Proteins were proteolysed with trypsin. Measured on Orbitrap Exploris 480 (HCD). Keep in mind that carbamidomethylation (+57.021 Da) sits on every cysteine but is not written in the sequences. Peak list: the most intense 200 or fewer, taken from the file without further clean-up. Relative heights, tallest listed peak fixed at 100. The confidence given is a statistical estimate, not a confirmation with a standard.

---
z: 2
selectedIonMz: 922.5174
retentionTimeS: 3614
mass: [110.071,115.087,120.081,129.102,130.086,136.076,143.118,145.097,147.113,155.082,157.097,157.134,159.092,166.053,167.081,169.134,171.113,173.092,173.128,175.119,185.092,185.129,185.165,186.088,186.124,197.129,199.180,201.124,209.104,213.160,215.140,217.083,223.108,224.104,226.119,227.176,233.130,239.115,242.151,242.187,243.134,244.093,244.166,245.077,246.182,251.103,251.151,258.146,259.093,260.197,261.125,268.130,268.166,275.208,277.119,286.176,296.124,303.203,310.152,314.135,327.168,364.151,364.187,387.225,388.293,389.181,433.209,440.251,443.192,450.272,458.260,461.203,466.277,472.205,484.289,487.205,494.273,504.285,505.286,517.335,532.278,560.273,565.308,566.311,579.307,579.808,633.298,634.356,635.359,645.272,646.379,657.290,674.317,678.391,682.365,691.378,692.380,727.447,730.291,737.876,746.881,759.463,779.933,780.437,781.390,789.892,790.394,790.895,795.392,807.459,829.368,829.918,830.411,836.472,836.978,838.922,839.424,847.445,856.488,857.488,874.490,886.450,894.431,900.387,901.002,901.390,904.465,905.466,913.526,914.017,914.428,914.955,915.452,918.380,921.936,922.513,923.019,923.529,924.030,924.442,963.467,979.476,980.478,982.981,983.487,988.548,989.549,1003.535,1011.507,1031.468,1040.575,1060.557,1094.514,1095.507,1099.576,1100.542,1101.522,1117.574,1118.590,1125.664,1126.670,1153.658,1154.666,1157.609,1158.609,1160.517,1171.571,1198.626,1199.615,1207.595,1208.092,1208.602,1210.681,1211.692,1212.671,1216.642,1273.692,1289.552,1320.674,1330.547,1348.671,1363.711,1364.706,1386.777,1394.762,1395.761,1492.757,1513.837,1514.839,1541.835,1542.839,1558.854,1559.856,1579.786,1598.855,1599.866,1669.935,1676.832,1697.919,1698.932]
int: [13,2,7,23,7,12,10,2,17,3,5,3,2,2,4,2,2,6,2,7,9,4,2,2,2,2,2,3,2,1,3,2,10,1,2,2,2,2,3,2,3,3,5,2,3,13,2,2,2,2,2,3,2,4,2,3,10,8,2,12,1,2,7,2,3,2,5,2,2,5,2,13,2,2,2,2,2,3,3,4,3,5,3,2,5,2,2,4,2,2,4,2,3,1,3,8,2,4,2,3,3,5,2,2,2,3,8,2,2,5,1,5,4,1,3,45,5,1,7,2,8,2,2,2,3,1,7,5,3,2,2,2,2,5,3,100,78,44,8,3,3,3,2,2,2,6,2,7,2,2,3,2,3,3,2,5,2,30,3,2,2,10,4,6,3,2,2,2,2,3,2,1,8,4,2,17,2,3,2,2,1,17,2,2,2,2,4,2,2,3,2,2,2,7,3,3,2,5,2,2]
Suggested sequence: TAITALREPSLGPSFGVK, 99%
Mods: none | Molecular formula: C83H138N22O25 | Matched intensity: 45% | Bond coverage: 14 of 17 | Measured neutral mass: 1843.020 Da
Identified fragments:
120.081	imm. F
129.102	y1-H2O
130.086	y1-NH3
145.097	a2
147.113	y1
155.082	b2-H2O
173.092	b2
246.182	y2
258.146	int. SLG
268.166	b3-H2O
286.176	b3
296.124	int. EPS-H2O
303.203	y3
314.135	int. EPS
387.225	b4
389.181	int. GPSF
440.251	b5-H2O
450.272	y4
458.260	b5
634.356	y6
635.359	y6 iso1
691.378	y7
692.380	y7 iso1
727.447	b7
779.933	y15^2
780.437	y15^2 iso1
836.472	y16^2
836.978	y16^2 iso1
856.488	b8
857.488	b8 iso1
922.513	prec^2
923.019	prec^2 iso1
923.529	prec^2 iso2
924.030	prec^2 iso3
988.548	y10
989.549	y10 iso1
1040.575	b10
1099.576	y11-H2O
1125.664	a11
1126.670	a11 iso1
1153.658	b11
1154.666	b11 iso1
1210.681	b12
1211.692	b12 iso1
1273.692	y12
1386.777	y13
1394.762	b14
1395.761	b14 iso1
1513.837	a15
1514.839	a15 iso1
1541.835	b15
1542.839	b15 iso1
1558.854	y15
1559.856	y15 iso1
1598.855	b16
1599.866	b16 iso1
1669.935	a17
1697.919	b17
1698.932	b17 iso1